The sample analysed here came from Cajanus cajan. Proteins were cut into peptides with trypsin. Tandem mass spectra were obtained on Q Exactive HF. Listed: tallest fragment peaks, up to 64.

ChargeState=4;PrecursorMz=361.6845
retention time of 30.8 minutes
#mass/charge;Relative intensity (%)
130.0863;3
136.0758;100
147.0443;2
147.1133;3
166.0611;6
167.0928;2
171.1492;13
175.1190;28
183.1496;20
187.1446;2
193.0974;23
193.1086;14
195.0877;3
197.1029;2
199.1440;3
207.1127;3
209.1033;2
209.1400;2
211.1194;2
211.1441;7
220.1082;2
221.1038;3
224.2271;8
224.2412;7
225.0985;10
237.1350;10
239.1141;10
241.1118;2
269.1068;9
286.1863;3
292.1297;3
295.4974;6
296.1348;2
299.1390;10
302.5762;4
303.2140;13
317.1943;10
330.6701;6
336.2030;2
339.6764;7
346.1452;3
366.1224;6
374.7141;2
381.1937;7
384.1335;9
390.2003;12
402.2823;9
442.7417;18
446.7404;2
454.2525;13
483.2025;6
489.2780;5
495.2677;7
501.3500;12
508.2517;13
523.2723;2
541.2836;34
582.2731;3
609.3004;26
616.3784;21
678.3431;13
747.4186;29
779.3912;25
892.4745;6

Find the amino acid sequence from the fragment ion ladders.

Precursor m/z 361.6845 at 4+ works out to 1442.709 Da neutral mass.

Series: y; read from: C-terminus; start: water plus a proton (19.018):
y1 175.1190: +156.1012 = R
y3 317.1943: +142.0753 = perhaps A + A
y4 454.2525: +137.0582 = H
y5 541.2836: +87.0311 = S
y6 678.3431: +137.0595 = H
y7 779.3912: +101.0481 = T
y8 892.4745: +113.0833 = L/I
The gap from the last y ion to the whole peptide (MH+) is 551.24, which corresponds to residues left unassigned

So far the sequence reads <gap 551.24>LTHSH<gap 142.0753>R, with masses in place of the unread parts. L is written for L/I.

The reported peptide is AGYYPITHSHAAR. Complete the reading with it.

The gap of 551.24 is AGYYP, calculated 551.238.
The gap of 142.0753 is AA, calculated 142.074.
Total: 1442.705 Da calculated, 1442.709 Da from the precursor.

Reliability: very high, 99%
Interpreted peaks: immonium Y (136.08), y1 (175.12), int PI-CO (183.15), int HS-CO (197.10), int HA (209.10), int TH-CO (211.12), int PI (211.14), int TH-H2O (221.10), int HS (225.10), int TH (239.11), b3 (292.13), int SHA (296.13), y3 (317.19), y6-H2O++ (330.67), y6++ (339.68), y7-H2O++ (381.19), y7++ (390.20), y8++ (446.74), y4 (454.25), y9++ (495.27), y5-H2O (523.27), y5 (541.28), y6 (678.34), y7 (779.39), y8 (892.47)